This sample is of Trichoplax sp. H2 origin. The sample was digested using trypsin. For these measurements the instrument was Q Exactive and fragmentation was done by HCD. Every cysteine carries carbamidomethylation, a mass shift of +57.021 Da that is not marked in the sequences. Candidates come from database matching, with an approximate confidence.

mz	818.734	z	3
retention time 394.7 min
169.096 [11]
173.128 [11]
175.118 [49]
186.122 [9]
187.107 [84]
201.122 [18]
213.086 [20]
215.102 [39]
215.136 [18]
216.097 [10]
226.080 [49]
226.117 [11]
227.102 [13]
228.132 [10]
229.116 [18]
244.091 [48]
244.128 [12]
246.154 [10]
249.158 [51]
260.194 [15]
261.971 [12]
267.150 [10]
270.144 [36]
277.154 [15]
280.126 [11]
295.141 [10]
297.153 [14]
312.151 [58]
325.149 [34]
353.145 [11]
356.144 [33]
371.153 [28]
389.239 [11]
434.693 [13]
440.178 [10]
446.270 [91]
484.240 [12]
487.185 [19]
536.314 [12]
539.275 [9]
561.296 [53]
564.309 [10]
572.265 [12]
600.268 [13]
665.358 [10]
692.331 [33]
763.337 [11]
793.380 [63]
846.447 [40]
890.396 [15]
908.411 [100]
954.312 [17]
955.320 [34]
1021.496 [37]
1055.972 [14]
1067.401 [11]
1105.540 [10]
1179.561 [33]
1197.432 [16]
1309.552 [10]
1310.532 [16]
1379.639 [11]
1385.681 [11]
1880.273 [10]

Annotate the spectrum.
175.118	y1
246.154	y2
446.270	y4
561.296	y5
692.331	y6
793.380	y7
908.411	y8
1021.496	y9
1179.561	y11
277.154	b2
763.337	b6
890.396	y8-H2O
249.158	a2
356.144	internal PEE
487.185	internal PEEM
600.268	internal PEEMI

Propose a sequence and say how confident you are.
- IYPEEMIQTGISAIDTMN[Deamidated]SIAR - 0.99

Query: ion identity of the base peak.
That peak, m/z 908.411, is y8: the last 8 residues (DTMNSIAR), charge 1+.

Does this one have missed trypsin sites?
There are none.

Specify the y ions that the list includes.
y1, y2, y4, y5, y6, y7, y8, y9 and y11.